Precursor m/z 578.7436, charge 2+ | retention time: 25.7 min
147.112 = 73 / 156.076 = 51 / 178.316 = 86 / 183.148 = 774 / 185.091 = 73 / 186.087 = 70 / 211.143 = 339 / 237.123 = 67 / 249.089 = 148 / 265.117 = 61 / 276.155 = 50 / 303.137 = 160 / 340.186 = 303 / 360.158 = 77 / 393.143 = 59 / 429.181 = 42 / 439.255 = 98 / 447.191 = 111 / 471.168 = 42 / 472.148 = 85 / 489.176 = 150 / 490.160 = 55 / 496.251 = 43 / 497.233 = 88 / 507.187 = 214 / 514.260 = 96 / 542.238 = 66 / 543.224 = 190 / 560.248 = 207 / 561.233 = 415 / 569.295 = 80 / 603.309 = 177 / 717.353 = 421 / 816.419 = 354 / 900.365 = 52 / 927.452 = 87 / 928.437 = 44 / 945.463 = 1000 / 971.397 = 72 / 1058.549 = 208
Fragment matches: y1 156.076, b2 186.087, y6 900.365, y7 971.397
First choice: GQAWEHYEH
Confidence: 35%
Observed mass: 1155.473 Da

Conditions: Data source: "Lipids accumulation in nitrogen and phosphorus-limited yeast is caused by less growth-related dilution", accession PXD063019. Organisms in this study: Yarrowia lipolytica and Rhodotorula toruloides. Sample conditions: strain: IFO0880; material: cells; method: label-free data-dependent acquisition, Orbitrap Fusion Lumos. Cleavage enzyme: trypsin. How were the ions fragmented? By HCD.